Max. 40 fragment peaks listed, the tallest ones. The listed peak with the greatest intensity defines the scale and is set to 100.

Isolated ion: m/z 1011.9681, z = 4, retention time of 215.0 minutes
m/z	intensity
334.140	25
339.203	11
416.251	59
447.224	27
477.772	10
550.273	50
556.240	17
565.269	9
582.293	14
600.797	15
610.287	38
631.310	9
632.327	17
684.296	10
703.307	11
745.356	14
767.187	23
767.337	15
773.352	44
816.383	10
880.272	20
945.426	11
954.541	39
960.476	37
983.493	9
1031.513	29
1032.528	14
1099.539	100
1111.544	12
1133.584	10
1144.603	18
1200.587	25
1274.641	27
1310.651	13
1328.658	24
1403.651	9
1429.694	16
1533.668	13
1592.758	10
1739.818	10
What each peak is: {"y4": 416.251, "y6 +SE": 632.327, "y10": 1099.539, "y10++": 550.273, "y11 +T": 1200.587, "y11++": 600.797, "y14 +TGA": 1429.694, "y15 +Y": 1592.758, "y16 +F": 1739.818, "b3 +N[Deamidated]AF": 334.140, "b4 +L": 447.224, "b5 +Y": 610.287, "b6 +Y": 773.352, "b8 +PI": 983.493, "b9 +Q": 1111.544, "b11 +YE": 1403.651, "a5": 582.293, "a6": 745.356, "int(PIQ)": 339.203, "int(PIQYE)": 631.310, "int(PNQQSE)": 684.296}
Rank 1: N[Deamidated]AFLYYPIQYEGQEC[Carbamidomethyl]SNNIFYTGATPNQQSEPATK, probability 0.85
PTMs: deamidation on N1 and carbamidomethylation on C15; Chemical formula: C180H258N44O61S; Calculated mass: 4043.8160 Da; Neutral mass: 4043.843 Da

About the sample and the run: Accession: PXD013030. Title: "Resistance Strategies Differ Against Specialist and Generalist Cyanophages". The sample: organism: Synechococcus; treatment: cyanophage infection. The protein sample was treated with trypsin for digestion. The fragmentation method was HCD, and the measurements were made on Q Exactive.